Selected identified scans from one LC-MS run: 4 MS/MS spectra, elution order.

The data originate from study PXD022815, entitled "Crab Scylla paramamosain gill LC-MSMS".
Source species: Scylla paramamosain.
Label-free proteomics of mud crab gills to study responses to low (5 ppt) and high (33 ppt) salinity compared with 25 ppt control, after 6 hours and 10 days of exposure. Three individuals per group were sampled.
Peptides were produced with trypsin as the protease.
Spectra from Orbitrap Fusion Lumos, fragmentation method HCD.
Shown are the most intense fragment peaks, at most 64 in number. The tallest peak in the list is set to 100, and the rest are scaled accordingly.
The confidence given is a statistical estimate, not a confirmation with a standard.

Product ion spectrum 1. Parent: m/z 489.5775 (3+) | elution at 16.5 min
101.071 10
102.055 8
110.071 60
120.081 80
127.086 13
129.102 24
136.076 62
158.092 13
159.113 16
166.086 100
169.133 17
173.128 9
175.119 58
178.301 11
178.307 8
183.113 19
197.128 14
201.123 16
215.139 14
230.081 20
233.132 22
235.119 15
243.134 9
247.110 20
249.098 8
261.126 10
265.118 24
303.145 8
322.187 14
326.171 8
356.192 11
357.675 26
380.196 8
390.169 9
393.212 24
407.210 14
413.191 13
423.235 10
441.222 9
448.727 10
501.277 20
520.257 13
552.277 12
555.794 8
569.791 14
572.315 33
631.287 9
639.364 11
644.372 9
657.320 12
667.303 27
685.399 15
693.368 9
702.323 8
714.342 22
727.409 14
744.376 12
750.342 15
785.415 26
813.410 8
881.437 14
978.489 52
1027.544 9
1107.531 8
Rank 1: VM[Oxidation]IEPHRHEGVF, probability 99%
Mods: oxidation on M2 | Intensity explained: 35% | Peptide ends: one end was not made by the enzyme | Stretches of unproven order: V1-M2, R7-V11
Ions assigned:
immonium E 102.055
immonium H 110.071
immonium F 120.081
y1 166.086
b2-CH4SO 183.113
b2 247.110
internal M[Oxidation]IE 390.169
y7²⁺ 441.222
internal PHRHE 657.320
internal PHRHEG 714.342
y6 744.376
y7 881.437
y8 978.489
y9 1107.531

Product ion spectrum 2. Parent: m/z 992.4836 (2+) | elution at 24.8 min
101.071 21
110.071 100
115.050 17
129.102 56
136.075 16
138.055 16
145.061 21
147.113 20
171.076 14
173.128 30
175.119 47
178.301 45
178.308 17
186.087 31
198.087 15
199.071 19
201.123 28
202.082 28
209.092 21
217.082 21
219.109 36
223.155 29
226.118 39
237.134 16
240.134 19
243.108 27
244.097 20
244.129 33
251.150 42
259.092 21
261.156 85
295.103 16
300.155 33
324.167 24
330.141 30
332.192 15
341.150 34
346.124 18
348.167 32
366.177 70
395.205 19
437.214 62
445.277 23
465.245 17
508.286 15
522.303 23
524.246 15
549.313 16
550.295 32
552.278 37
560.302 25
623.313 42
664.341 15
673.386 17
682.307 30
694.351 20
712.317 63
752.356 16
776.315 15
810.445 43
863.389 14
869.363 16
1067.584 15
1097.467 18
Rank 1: LSGGQSEEEASVHLDAINK, probability 90%
Mods: none | Intensity explained: 46% | Peptide ends: one end was not made by the enzyme | Stretches of unproven order: L1-S2, G3-E9, A10-V12, A16-I17
Ions assigned:
immonium Q 101.071
immonium H 110.071
y1-H2O 129.102
y1 147.113
a2 173.128
b2 201.123
internal SGG 202.082
b3-H2O 240.134
internal GGQ 243.108
y2-NH3 244.129
y2 261.156
internal LDA 300.155
internal SVH 324.167
internal SGGQ 330.141
internal SEE 346.124
internal HLD 366.177
internal ASVH 395.205
internal HLDA 437.214
y4 445.277
internal VHLD 465.245
y5 560.302
y6 673.386
y7 810.445
y10 1067.584

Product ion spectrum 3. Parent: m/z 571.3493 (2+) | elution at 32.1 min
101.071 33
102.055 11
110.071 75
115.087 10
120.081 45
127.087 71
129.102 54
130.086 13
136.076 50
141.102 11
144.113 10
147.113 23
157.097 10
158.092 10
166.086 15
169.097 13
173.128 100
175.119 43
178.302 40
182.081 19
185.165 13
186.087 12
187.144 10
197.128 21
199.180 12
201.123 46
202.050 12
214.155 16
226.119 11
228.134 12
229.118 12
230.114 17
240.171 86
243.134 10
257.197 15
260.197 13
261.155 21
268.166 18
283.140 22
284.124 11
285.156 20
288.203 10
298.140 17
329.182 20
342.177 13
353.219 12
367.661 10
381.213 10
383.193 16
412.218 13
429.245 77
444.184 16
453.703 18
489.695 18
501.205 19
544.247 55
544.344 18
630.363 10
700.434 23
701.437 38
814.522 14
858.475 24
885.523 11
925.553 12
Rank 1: TVQIGVGQVIK, probability 85%
Mods: none | Intensity explained: 22% | Peptide ends: one end was not made by the enzyme | Stretches of unproven order: T1-V2, G5-V6, G7-V9
Ions assigned:
immonium Q 101.071
y1-H2O 129.102
y1-NH3 130.086
y1 147.113
a2 173.128
b2 201.123
y2 260.197
b3 329.182
y5 544.344
y7 700.434

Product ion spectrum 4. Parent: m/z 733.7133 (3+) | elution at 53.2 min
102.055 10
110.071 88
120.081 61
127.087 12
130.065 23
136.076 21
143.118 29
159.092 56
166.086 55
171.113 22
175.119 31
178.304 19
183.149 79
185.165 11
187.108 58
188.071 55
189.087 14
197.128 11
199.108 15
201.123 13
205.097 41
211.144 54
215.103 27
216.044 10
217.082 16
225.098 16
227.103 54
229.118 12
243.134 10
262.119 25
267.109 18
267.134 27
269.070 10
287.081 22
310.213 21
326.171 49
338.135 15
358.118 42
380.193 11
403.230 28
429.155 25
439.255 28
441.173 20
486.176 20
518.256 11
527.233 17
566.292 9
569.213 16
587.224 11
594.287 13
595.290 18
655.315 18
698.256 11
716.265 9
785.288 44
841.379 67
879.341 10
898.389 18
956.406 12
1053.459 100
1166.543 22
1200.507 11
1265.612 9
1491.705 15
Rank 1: GLVPIVEPEVLPDGEHDLDR, probability 99%
Mods: none | Intensity explained: 33% | Peptide ends: one end was not made by the enzyme | Stretches of unproven order: G1-L2, V3-E7, P8-E9, G14-E15, L18-D19
Ions assigned:
immonium E 102.055
immonium H 110.071
a2 143.118
b2 171.113
y1 175.119
internal LVP 310.213
internal VEP 326.171
y3 403.230
internal PIVE 439.255
y4 518.256
y9²⁺ 527.233
y5 655.315
y7 841.379
y8 956.406
y9 1053.459
y10 1166.543
y11 1265.612
y13 1491.705